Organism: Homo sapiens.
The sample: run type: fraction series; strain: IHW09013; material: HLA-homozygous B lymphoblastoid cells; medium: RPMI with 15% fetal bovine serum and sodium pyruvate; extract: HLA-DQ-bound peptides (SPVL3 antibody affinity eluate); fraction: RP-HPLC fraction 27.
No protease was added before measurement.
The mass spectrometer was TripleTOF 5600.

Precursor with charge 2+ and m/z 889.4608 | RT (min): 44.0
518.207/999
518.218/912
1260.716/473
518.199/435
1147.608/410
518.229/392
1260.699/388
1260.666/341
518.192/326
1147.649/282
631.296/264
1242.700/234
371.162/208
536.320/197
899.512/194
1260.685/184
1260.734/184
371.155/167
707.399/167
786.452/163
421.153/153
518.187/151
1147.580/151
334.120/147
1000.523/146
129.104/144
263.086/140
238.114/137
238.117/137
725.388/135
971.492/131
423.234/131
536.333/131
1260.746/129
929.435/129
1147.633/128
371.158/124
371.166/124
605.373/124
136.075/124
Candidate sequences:
1) FFKISYLTFLPSADE (prob. 0.99)
Modifications: none | Bonds covered: 9 of 14 | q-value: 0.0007 | Source protein: HLA class II histocompatibility antigen, DQ alpha 2 chain (HLA-DQA2, P01906) | Taxon: Homo sapiens | Precursor neutral mass: 1776.907 Da | Residues whose order the peaks leave open: F1-K3, S5-L7, D14-E15
Peak annotations: 136.08 immonium Y, 263.09 y2, 334.12 y3, 371.16 internal-PSAD, 421.15 y4, 423.23 b3, 518.21 y5, 536.32 b4, 631.30 y6, 899.51 b7, 1000.52 b8, 1147.61 b9, 1242.70 b10-H2O, 1260.70 b10